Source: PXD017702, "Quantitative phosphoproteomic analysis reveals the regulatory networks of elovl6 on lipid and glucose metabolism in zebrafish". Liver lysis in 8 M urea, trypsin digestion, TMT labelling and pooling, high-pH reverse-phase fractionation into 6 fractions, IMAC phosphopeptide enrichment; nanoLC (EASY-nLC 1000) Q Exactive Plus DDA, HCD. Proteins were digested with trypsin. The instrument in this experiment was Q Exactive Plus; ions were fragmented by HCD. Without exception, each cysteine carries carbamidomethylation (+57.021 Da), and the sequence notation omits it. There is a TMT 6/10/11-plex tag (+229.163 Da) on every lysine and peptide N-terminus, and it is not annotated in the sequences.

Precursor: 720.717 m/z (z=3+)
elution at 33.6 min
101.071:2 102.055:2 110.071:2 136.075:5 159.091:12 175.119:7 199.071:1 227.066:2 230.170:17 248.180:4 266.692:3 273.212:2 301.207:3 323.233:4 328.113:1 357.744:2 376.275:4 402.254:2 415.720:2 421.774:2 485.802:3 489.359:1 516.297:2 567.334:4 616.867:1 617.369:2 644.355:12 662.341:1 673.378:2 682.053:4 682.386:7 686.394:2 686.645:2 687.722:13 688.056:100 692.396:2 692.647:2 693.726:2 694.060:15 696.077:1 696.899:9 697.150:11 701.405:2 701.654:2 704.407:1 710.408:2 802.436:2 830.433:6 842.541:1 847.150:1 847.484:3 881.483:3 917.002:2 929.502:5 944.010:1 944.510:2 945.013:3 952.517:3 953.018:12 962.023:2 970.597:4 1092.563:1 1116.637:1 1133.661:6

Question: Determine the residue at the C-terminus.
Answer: Arginine, symbol R.

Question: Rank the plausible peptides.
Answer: ATNQWVYGAQS[Phospho]IKR
Assignment confidence: almost certain, 99%

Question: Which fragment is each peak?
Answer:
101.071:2[imm Q] 102.055:2[n/a] 110.071:2[n/a] 136.075:5[imm Y] 159.091:12[imm W] 175.119:7[y1] 199.071:1[n/a] 227.066:2[n/a] 230.170:17[intact tag] 248.180:4[n/a] 266.692:3[y2^2] 273.212:2[a1] 301.207:3[b1] 323.233:4[y3^2] 328.113:1[n/a] 357.744:2[y4-98^2] 376.275:4[n/a] 402.254:2[b2] 415.720:2[n/a] 421.774:2[y5-98^2] 485.802:3[y7-98^2] 489.359:1[n/a] 516.297:2[b3] 567.334:4[y8-98^2] 616.867:1[y9-98^2] 617.369:2[y9-98^2 isotope] 644.355:12[b4] 662.341:1[n/a] 673.378:2[n/a] 682.053:4[n/a] 682.386:7[n/a] 686.394:2[n/a] 686.645:2[n/a] 687.722:13[n/a] 688.056:100[precursor-98^3] 692.396:2[n/a] 692.647:2[n/a] 693.726:2[n/a] 694.060:15[n/a] 696.077:1[n/a] 696.899:9[n/a] 697.150:11[n/a] 701.405:2[n/a] 701.654:2[n/a] 704.407:1[n/a] 710.408:2[n/a] 802.436:2[a5] 830.433:6[b5] 842.541:1[y5-98] 847.150:1[n/a] 847.484:3[n/a] 881.483:3[y13-98^2] 917.002:2[n/a] 929.502:5[b6] 944.010:1[n/a] 944.510:2[n/a] 945.013:3[n/a] 952.517:3[n/a] 953.018:12[n/a] 962.023:2[n/a] 970.597:4[y7-98] 1092.563:1[b7] 1116.637:1[n/a] 1133.661:6[y8-98]